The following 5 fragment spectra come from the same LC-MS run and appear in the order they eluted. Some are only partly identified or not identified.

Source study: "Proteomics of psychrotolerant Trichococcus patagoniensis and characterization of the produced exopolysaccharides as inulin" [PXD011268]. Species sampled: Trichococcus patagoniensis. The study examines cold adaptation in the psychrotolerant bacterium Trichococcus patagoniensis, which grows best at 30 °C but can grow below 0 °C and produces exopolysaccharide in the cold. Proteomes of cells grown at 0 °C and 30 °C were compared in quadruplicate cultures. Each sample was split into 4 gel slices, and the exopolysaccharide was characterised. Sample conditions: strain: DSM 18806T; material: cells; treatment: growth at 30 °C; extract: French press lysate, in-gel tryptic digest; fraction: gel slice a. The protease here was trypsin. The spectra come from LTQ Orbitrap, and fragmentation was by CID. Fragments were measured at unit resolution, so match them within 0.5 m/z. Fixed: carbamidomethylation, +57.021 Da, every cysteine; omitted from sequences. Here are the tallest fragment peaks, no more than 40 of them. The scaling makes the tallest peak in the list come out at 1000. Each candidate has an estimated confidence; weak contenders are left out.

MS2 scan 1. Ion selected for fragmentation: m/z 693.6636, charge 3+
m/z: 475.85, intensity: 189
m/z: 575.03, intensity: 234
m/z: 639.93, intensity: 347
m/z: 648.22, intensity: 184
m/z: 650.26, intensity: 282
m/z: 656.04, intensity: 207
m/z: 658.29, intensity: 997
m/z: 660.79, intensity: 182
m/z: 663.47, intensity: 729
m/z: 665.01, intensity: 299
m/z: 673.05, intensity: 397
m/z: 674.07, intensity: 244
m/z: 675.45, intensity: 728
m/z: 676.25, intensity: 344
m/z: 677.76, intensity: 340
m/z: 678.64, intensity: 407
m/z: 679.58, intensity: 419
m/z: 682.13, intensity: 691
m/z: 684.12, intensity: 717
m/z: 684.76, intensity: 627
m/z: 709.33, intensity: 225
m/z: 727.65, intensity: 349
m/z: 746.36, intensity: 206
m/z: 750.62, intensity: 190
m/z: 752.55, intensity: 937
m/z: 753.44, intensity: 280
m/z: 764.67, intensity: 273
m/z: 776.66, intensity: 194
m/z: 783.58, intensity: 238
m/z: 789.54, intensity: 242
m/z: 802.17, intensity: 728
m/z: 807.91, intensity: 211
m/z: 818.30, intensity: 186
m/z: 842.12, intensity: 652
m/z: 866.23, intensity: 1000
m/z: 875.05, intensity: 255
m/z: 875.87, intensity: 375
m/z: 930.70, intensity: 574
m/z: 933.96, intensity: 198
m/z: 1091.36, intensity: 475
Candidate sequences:
1. CADIVRSEYPEALVQEEA (confidence 90%)
Error: +3.0 ppm; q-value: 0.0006; Species: Trichococcus patagoniensis; Measured neutral mass: 2077.969 Da; Residues whose order the peaks leave open: C1-E11, A12-A18
Fragment assignments:
m/z: 475.85, intensity: 189, assignment: n/a
m/z: 575.03, intensity: 234, assignment: n/a
m/z: 639.93, intensity: 347, assignment: n/a
m/z: 648.22, intensity: 184, assignment: n/a
m/z: 650.26, intensity: 282, assignment: n/a
m/z: 656.04, intensity: 207, assignment: n/a
m/z: 658.29, intensity: 997, assignment: n/a
m/z: 660.79, intensity: 182, assignment: b11^2
m/z: 663.47, intensity: 729, assignment: n/a
m/z: 665.01, intensity: 299, assignment: n/a
m/z: 673.05, intensity: 397, assignment: n/a
m/z: 674.07, intensity: 244, assignment: n/a
m/z: 675.45, intensity: 728, assignment: n/a
m/z: 676.25, intensity: 344, assignment: n/a
m/z: 677.76, intensity: 340, assignment: n/a
m/z: 678.64, intensity: 407, assignment: n/a
m/z: 679.58, intensity: 419, assignment: n/a
m/z: 682.13, intensity: 691, assignment: n/a
m/z: 684.12, intensity: 717, assignment: n/a
m/z: 684.76, intensity: 627, assignment: n/a
m/z: 709.33, intensity: 225, assignment: n/a
m/z: 727.65, intensity: 349, assignment: n/a
m/z: 746.36, intensity: 206, assignment: n/a
m/z: 750.62, intensity: 190, assignment: n/a
m/z: 752.55, intensity: 937, assignment: n/a
m/z: 753.44, intensity: 280, assignment: n/a
m/z: 764.67, intensity: 273, assignment: n/a
m/z: 776.66, intensity: 194, assignment: n/a
m/z: 783.58, intensity: 238, assignment: n/a
m/z: 789.54, intensity: 242, assignment: n/a
m/z: 802.17, intensity: 728, assignment: n/a
m/z: 807.91, intensity: 211, assignment: n/a
m/z: 818.30, intensity: 186, assignment: n/a
m/z: 842.12, intensity: 652, assignment: n/a
m/z: 866.23, intensity: 1000, assignment: n/a
m/z: 875.05, intensity: 255, assignment: n/a
m/z: 875.87, intensity: 375, assignment: n/a
m/z: 930.70, intensity: 574, assignment: n/a
m/z: 933.96, intensity: 198, assignment: n/a
m/z: 1091.36, intensity: 475, assignment: n/a

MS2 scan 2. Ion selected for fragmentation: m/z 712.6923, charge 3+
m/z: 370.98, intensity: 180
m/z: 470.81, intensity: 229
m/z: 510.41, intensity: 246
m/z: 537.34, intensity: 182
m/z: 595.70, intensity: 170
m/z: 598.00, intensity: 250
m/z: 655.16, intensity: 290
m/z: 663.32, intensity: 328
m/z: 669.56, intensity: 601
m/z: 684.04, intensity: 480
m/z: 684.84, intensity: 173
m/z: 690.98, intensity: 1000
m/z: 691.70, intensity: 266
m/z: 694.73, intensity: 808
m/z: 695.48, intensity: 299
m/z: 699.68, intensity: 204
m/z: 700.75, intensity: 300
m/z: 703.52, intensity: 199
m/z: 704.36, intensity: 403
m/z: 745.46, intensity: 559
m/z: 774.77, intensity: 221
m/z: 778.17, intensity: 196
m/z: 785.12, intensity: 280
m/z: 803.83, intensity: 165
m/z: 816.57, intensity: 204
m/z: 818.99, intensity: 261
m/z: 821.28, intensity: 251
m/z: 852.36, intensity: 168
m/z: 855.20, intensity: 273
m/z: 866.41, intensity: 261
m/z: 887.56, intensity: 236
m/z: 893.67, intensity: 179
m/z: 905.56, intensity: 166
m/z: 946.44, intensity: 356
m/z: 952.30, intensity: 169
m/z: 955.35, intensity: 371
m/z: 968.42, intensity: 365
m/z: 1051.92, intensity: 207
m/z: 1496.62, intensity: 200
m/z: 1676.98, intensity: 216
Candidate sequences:
1. LIGSPPGYIGYDEAGQLTER (confidence 90%)
Error: +0.7 ppm; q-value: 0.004; Species: Trichococcus patagoniensis; Measured neutral mass: 2135.055 Da; Residues whose order the peaks leave open: L1-S4, P5-Y8, I9-G15, Q16-L17, T18-R20
Fragment assignments:
m/z: 370.98, intensity: 180, assignment: b4
m/z: 470.81, intensity: 229, assignment: n/a
m/z: 510.41, intensity: 246, assignment: n/a
m/z: 537.34, intensity: 182, assignment: n/a
m/z: 595.70, intensity: 170, assignment: n/a
m/z: 598.00, intensity: 250, assignment: n/a
m/z: 655.16, intensity: 290, assignment: n/a
m/z: 663.32, intensity: 328, assignment: n/a
m/z: 669.56, intensity: 601, assignment: n/a
m/z: 684.04, intensity: 480, assignment: n/a
m/z: 684.84, intensity: 173, assignment: n/a
m/z: 690.98, intensity: 1000, assignment: n/a
m/z: 691.70, intensity: 266, assignment: n/a
m/z: 694.73, intensity: 808, assignment: n/a
m/z: 695.48, intensity: 299, assignment: n/a
m/z: 699.68, intensity: 204, assignment: n/a
m/z: 700.75, intensity: 300, assignment: n/a
m/z: 703.52, intensity: 199, assignment: n/a
m/z: 704.36, intensity: 403, assignment: n/a
m/z: 745.46, intensity: 559, assignment: b15^2
m/z: 774.77, intensity: 221, assignment: n/a
m/z: 778.17, intensity: 196, assignment: n/a
m/z: 785.12, intensity: 280, assignment: b8
m/z: 803.83, intensity: 165, assignment: n/a
m/z: 816.57, intensity: 204, assignment: n/a
m/z: 818.99, intensity: 261, assignment: n/a
m/z: 821.28, intensity: 251, assignment: n/a
m/z: 852.36, intensity: 168, assignment: n/a
m/z: 855.20, intensity: 273, assignment: n/a
m/z: 866.41, intensity: 261, assignment: b17^2
m/z: 887.56, intensity: 236, assignment: n/a
m/z: 893.67, intensity: 179, assignment: n/a
m/z: 905.56, intensity: 166, assignment: n/a
m/z: 946.44, intensity: 356, assignment: y18-18^2
m/z: 952.30, intensity: 169, assignment: n/a
m/z: 955.35, intensity: 371, assignment: b10 or y18^2
m/z: 968.42, intensity: 365, assignment: n/a
m/z: 1051.92, intensity: 207, assignment: n/a
m/z: 1496.62, intensity: 200, assignment: y13-18
m/z: 1676.98, intensity: 216, assignment: n/a

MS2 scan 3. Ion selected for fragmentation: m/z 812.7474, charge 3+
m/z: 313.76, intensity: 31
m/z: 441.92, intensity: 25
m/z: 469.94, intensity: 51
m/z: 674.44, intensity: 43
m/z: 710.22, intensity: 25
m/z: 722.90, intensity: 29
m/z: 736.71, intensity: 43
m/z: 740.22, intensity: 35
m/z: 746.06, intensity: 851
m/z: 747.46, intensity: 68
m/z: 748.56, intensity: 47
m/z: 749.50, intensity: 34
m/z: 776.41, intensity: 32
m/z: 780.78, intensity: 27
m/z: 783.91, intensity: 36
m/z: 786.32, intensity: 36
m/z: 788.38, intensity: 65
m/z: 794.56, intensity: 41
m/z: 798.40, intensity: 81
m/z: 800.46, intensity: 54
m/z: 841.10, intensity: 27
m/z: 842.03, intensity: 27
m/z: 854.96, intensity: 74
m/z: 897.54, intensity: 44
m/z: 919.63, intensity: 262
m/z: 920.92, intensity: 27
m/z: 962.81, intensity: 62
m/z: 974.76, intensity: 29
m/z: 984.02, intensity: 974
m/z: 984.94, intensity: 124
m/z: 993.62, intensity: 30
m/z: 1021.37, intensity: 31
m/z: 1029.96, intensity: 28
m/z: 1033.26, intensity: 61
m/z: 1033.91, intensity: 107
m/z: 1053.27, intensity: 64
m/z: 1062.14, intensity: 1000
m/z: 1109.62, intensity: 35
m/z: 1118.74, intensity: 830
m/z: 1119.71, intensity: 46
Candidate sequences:
1. AELGVEEITFSLVGDDDEKNKK (confidence 90%)
Error: +5.6 ppm; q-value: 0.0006; Species: Trichococcus patagoniensis; Measured neutral mass: 2435.220 Da; Residues whose order the peaks leave open: A1-E2, T9-F10, S11-K22
Fragment assignments:
m/z: 313.76, intensity: 31, assignment: n/a
m/z: 441.92, intensity: 25, assignment: n/a
m/z: 469.94, intensity: 51, assignment: n/a
m/z: 674.44, intensity: 43, assignment: y12^2
m/z: 710.22, intensity: 25, assignment: n/a
m/z: 722.90, intensity: 29, assignment: n/a
m/z: 736.71, intensity: 43, assignment: n/a
m/z: 740.22, intensity: 35, assignment: n/a
m/z: 746.06, intensity: 851, assignment: y20^3
m/z: 747.46, intensity: 68, assignment: n/a
m/z: 748.56, intensity: 47, assignment: n/a
m/z: 749.50, intensity: 34, assignment: n/a
m/z: 776.41, intensity: 32, assignment: n/a
m/z: 780.78, intensity: 27, assignment: n/a
m/z: 783.91, intensity: 36, assignment: n/a
m/z: 786.32, intensity: 36, assignment: n/a
m/z: 788.38, intensity: 65, assignment: n/a
m/z: 794.56, intensity: 41, assignment: n/a
m/z: 798.40, intensity: 81, assignment: y14^2
m/z: 800.46, intensity: 54, assignment: n/a
m/z: 841.10, intensity: 27, assignment: n/a
m/z: 842.03, intensity: 27, assignment: n/a
m/z: 854.96, intensity: 74, assignment: y15^2
m/z: 897.54, intensity: 44, assignment: n/a
m/z: 919.63, intensity: 262, assignment: y16^2
m/z: 920.92, intensity: 27, assignment: n/a
m/z: 962.81, intensity: 62, assignment: n/a
m/z: 974.76, intensity: 29, assignment: n/a
m/z: 984.02, intensity: 974, assignment: y17^2
m/z: 984.94, intensity: 124, assignment: n/a
m/z: 993.62, intensity: 30, assignment: n/a
m/z: 1021.37, intensity: 31, assignment: n/a
m/z: 1029.96, intensity: 28, assignment: n/a
m/z: 1033.26, intensity: 61, assignment: n/a
m/z: 1033.91, intensity: 107, assignment: y18^2
m/z: 1053.27, intensity: 64, assignment: n/a
m/z: 1062.14, intensity: 1000, assignment: y19^2
m/z: 1109.62, intensity: 35, assignment: n/a
m/z: 1118.74, intensity: 830, assignment: y20^2
m/z: 1119.71, intensity: 46, assignment: n/a

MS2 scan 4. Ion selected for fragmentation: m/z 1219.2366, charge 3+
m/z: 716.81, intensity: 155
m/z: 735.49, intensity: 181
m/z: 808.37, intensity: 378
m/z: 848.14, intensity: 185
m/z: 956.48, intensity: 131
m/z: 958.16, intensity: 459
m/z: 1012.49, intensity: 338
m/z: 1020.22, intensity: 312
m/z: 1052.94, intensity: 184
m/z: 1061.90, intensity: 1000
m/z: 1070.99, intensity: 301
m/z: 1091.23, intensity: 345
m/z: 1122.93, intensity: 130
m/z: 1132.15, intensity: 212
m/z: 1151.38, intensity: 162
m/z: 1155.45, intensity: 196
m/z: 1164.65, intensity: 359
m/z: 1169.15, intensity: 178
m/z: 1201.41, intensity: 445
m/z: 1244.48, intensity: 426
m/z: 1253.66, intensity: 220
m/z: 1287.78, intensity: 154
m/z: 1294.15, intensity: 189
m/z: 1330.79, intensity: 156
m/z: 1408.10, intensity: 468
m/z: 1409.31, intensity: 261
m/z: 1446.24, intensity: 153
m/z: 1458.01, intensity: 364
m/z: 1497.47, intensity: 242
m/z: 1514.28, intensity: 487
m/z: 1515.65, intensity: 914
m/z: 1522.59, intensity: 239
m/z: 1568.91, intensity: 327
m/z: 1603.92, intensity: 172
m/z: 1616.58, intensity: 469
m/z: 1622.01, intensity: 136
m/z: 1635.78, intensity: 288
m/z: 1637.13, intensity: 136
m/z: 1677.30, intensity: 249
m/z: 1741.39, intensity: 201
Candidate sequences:
1. AGSGLLLNLDDVPQRETEMTPYEMM[Oxidation]LSESQER (confidence 45%)
2. AGSGLLLNLDDVPQRETEMTPYEM[Oxidation]MLSESQER (confidence 40%)
Same sequence; the site is what is uncertain.
Species: Trichococcus patagoniensis; Measured neutral mass: 3654.688 Da
Fragment assignments, assuming the first:
m/z: 716.81, intensity: 155, assignment: n/a
m/z: 735.49, intensity: 181, assignment: y6
m/z: 808.37, intensity: 378, assignment: n/a
m/z: 848.14, intensity: 185, assignment: n/a
m/z: 956.48, intensity: 131, assignment: n/a
m/z: 958.16, intensity: 459, assignment: n/a
m/z: 1012.49, intensity: 338, assignment: n/a
m/z: 1020.22, intensity: 312, assignment: b19^2
m/z: 1052.94, intensity: 184, assignment: n/a
m/z: 1061.90, intensity: 1000, assignment: n/a
m/z: 1070.99, intensity: 301, assignment: b20^2
m/z: 1091.23, intensity: 345, assignment: y27^3
m/z: 1122.93, intensity: 130, assignment: n/a
m/z: 1132.15, intensity: 212, assignment: y18^2
m/z: 1151.38, intensity: 162, assignment: n/a
m/z: 1155.45, intensity: 196, assignment: n/a
m/z: 1164.65, intensity: 359, assignment: n/a
m/z: 1169.15, intensity: 178, assignment: n/a
m/z: 1201.41, intensity: 445, assignment: b22^2
m/z: 1244.48, intensity: 426, assignment: y20^2
m/z: 1253.66, intensity: 220, assignment: n/a
m/z: 1287.78, intensity: 154, assignment: n/a
m/z: 1294.15, intensity: 189, assignment: y21^2
m/z: 1330.79, intensity: 156, assignment: n/a
m/z: 1408.10, intensity: 468, assignment: n/a
m/z: 1409.31, intensity: 261, assignment: n/a
m/z: 1446.24, intensity: 153, assignment: n/a
m/z: 1458.01, intensity: 364, assignment: n/a
m/z: 1497.47, intensity: 242, assignment: n/a
m/z: 1514.28, intensity: 487, assignment: n/a
m/z: 1515.65, intensity: 914, assignment: y12
m/z: 1522.59, intensity: 239, assignment: y25^2
m/z: 1568.91, intensity: 327, assignment: n/a
m/z: 1603.92, intensity: 172, assignment: b29-18^2
m/z: 1616.58, intensity: 469, assignment: y13
m/z: 1622.01, intensity: 136, assignment: n/a
m/z: 1635.78, intensity: 288, assignment: y27^2
m/z: 1637.13, intensity: 136, assignment: n/a
m/z: 1677.30, intensity: 249, assignment: n/a
m/z: 1741.39, intensity: 201, assignment: b31^2

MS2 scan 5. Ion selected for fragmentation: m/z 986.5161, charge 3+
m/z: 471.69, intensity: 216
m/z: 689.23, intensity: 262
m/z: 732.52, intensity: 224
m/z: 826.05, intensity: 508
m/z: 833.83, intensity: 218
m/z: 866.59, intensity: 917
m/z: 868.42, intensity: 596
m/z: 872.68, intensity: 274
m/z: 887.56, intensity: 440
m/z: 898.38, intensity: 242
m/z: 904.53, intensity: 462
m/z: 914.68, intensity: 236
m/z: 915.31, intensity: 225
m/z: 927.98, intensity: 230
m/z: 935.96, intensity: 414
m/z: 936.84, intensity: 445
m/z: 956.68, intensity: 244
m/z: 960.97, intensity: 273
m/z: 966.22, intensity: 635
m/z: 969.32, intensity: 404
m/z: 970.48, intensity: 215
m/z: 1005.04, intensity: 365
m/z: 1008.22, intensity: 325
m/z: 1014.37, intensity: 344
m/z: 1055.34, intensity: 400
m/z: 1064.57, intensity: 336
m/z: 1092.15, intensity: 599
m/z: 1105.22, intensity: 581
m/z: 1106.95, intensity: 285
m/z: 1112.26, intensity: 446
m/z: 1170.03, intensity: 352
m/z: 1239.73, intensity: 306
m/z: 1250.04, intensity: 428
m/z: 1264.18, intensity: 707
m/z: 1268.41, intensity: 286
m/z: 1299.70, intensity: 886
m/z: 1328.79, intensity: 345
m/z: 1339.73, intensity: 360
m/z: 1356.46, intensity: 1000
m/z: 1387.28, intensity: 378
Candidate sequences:
1. VFIVCDDGMVKFGYVDVVIEQLKQR (confidence 90%)
Error: +2.5 ppm; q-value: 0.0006; Species: Trichococcus patagoniensis; Measured neutral mass: 2956.526 Da; Residues whose order the peaks leave open: V1-F2, G8-M9, V10-V18, I19-L22, K23-R25
Fragment assignments:
m/z: 471.69, intensity: 216, assignment: n/a
m/z: 689.23, intensity: 262, assignment: n/a
m/z: 732.52, intensity: 224, assignment: n/a
m/z: 826.05, intensity: 508, assignment: n/a
m/z: 833.83, intensity: 218, assignment: y21^3
m/z: 866.59, intensity: 917, assignment: n/a
m/z: 868.42, intensity: 596, assignment: n/a
m/z: 872.68, intensity: 274, assignment: n/a
m/z: 887.56, intensity: 440, assignment: n/a
m/z: 898.38, intensity: 242, assignment: n/a
m/z: 904.53, intensity: 462, assignment: y23^3
m/z: 914.68, intensity: 236, assignment: y7
m/z: 915.31, intensity: 225, assignment: n/a
m/z: 927.98, intensity: 230, assignment: n/a
m/z: 935.96, intensity: 414, assignment: n/a
m/z: 936.84, intensity: 445, assignment: n/a
m/z: 956.68, intensity: 244, assignment: n/a
m/z: 960.97, intensity: 273, assignment: y16^2
m/z: 966.22, intensity: 635, assignment: n/a
m/z: 969.32, intensity: 404, assignment: n/a
m/z: 970.48, intensity: 215, assignment: n/a
m/z: 1005.04, intensity: 365, assignment: n/a
m/z: 1008.22, intensity: 325, assignment: n/a
m/z: 1014.37, intensity: 344, assignment: n/a
m/z: 1055.34, intensity: 400, assignment: y18^2
m/z: 1064.57, intensity: 336, assignment: n/a
m/z: 1092.15, intensity: 599, assignment: n/a
m/z: 1105.22, intensity: 581, assignment: n/a
m/z: 1106.95, intensity: 285, assignment: n/a
m/z: 1112.26, intensity: 446, assignment: n/a
m/z: 1170.03, intensity: 352, assignment: y20^2
m/z: 1239.73, intensity: 306, assignment: n/a
m/z: 1250.04, intensity: 428, assignment: y21^2
m/z: 1264.18, intensity: 707, assignment: b22^2
m/z: 1268.41, intensity: 286, assignment: n/a
m/z: 1299.70, intensity: 886, assignment: y22^2
m/z: 1328.79, intensity: 345, assignment: n/a
m/z: 1339.73, intensity: 360, assignment: n/a
m/z: 1356.46, intensity: 1000, assignment: y23^2
m/z: 1387.28, intensity: 378, assignment: n/a